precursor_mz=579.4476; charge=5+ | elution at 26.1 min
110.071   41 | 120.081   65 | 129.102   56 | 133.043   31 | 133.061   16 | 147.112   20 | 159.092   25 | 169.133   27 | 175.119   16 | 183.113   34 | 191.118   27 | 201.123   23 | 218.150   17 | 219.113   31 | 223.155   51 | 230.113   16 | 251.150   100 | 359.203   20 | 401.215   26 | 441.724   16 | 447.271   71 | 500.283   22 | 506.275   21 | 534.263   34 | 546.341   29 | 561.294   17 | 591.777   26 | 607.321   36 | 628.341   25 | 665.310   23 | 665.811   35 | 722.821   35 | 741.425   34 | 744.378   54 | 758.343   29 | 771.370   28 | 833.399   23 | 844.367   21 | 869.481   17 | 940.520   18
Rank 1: EVVKSEDGSDC(cam)GDADFDWHHTFPSR (good, 90%)
Formula: C123H173N35O45S; Monoisotopic mass: 2892.2045 Da; Precursor mass error: -1.0 ppm; Intensity explained: 43%; Bonds covered: 11 of 24; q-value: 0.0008; Order taken from the database: E1-C11, G12-D13, W18-H19, P23-S24
Marked peaks: 110.071 immonium H, 120.081 immonium F, 133.043 immonium C(cam), 159.092 immonium W, 175.119 y1, 201.123 a2, 359.203 y3, 506.275 y4, 534.263 y8^2, 591.777 y9^2, 607.321 y5, 665.310 y10^2, 665.811 y10^2 iso1, 722.821 y11^2, 744.378 y6, 758.343 y12^2, 844.367 y14^2
Probably co-isolated: AFAQLQVPER (2+), giving 219.113 b2, 401.215 y3, 500.283 y4, 628.341 y5, 741.425 y6, 869.481 y7, 940.520 y8

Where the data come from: Protease for the digest: trypsin. The peptides were measured on Q Exactive.